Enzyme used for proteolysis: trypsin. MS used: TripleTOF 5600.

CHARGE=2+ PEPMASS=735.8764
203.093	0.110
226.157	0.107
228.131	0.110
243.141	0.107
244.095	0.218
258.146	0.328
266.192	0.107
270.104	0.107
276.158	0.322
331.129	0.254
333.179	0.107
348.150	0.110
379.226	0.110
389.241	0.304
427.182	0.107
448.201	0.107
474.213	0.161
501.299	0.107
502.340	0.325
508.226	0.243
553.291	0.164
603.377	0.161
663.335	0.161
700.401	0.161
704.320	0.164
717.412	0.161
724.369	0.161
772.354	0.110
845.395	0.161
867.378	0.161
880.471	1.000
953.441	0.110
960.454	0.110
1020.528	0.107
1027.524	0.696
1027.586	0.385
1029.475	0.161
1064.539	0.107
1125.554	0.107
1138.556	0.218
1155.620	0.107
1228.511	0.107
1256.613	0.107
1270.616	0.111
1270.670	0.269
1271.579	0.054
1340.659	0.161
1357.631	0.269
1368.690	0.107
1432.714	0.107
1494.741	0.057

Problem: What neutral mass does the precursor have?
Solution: Mass (neutral) 1469.738 Da, computed as (m/z − 1.00728) × 2.

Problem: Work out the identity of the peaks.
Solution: {"y2-H2O": 258.146, "y2": 276.158, "int SDQ": 331.129, "y3": 389.241, "b4-NH3": 427.182, "y5": 603.377, "y6-NH3": 700.401, "y6": 717.412, "y7": 880.471, "y9-NH3": 1138.556, "y9": 1155.620, "y10": 1270.616, "y11-NH3": 1340.659}

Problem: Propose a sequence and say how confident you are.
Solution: LSDQFYNTLIEK, probability 99%

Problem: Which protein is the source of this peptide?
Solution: Programmed cell death protein 6 (A0A8C7NLD8), residues 135 to 146 (not unique: other genes encoding it, 8).

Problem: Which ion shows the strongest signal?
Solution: The signal at m/z 880.471 corresponds to y7, namely the last 7 residues (YNTLIEK), charge 1+.

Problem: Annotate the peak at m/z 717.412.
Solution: The ion y6 accounts for m/z 717.412: the last 6 residues (NTLIEK), charge 1+.

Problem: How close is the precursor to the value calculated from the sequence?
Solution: With a calculated m/z of 735.8774, the error comes to -1.3 ppm.